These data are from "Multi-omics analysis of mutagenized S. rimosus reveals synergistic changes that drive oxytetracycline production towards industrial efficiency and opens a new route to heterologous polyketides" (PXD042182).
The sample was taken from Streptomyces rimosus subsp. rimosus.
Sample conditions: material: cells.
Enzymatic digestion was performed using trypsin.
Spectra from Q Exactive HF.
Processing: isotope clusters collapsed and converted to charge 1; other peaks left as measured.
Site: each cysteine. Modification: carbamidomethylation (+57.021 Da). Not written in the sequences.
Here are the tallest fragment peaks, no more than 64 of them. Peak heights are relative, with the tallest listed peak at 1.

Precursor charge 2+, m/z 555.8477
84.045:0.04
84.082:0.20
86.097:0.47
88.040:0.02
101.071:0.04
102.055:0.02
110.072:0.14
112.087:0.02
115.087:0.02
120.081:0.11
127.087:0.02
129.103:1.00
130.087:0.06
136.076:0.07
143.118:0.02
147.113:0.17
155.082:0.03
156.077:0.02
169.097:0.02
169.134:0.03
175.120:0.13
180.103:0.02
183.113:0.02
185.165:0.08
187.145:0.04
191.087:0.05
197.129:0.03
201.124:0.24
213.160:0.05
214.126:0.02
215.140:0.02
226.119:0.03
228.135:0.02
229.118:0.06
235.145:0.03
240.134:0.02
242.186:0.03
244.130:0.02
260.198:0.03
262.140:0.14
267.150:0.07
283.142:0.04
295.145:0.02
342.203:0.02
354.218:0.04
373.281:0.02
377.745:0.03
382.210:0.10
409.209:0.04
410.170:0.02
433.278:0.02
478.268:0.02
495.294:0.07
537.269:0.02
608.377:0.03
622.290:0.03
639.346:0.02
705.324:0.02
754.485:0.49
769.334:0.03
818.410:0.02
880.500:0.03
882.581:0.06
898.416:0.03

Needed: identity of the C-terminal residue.
It is lysine (K).

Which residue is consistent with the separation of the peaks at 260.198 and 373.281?
The residue matching the gap of 113.083 is leucine or isoleucine (L/I), residue mass 113.084.

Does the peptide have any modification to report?
None.

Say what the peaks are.
84.082	imm(K-NH3)
86.097	imm(L/I)
88.040	a1
129.103	y1-H2O
130.087	y1-NH3
147.113	y1
201.124	a2
229.118	b2
242.186	y2-H2O
260.198	y2
283.142	int. PAN
373.281	y3
377.745	y7²⁺
382.210	int. PANV
433.278	y8-NH3²⁺
495.294	int. PANVL
608.377	int. PANVLL
639.346	b6
754.485	y7
882.581	y8

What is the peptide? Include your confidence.
DLKPANVLLK
How sure: 99%
Lower-ranked matches: none

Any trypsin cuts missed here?
None were missed.

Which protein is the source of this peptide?
non-specific serine/threonine protein kinase (prkC4, A0ABY3ZAK3), residues 142 to 151.

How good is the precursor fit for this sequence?
0.0 ppm, based on a calculated m/z of 555.8477.

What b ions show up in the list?
b2 and b6.